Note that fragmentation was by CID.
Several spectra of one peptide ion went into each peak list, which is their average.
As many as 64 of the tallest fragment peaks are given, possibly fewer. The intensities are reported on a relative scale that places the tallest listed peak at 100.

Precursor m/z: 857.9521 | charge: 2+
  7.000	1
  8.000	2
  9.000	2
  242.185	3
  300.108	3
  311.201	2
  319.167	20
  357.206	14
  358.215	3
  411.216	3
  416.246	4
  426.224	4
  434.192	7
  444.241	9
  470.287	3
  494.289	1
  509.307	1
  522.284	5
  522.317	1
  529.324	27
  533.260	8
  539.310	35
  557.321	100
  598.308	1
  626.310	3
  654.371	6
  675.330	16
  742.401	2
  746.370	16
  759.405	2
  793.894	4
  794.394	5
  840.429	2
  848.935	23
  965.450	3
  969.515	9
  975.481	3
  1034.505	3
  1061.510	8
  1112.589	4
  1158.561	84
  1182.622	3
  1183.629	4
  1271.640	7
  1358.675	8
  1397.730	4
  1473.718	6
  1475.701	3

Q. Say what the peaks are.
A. 319.167 is y3 +SGR, 434.192 is y4 +D, 533.260 is y5 +V, 675.330 is y7 +AA, 746.370 is y8 +A, 1061.510 is y11 +SDL, 1158.561 is y12 +P, 1271.640 is y13 +L, 1358.675 is y14 +S, 1473.718 is y15 +D, 793.894 is y16++ +L, 242.185 is b2 +KL, 357.206 is b3 +D, 444.241 is b4 +S, 557.321 is b5 +L, 654.371 is b6 +P, 969.515 is b9 +SDL, 1182.622 is b12 +AAA, 426.224 is b4-H2O, 539.310 is b5-H2O, 416.246 is a4, 529.324 is a5, 848.935 is precursor-H2O++, 358.215 is b3 isotope, 794.394 is y16++ isotope, 1183.629 is b12 isotope

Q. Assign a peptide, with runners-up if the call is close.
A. KLDSLPSDLAAAVDSGR
Estimated probability: 0.99
Close rivals: none in contention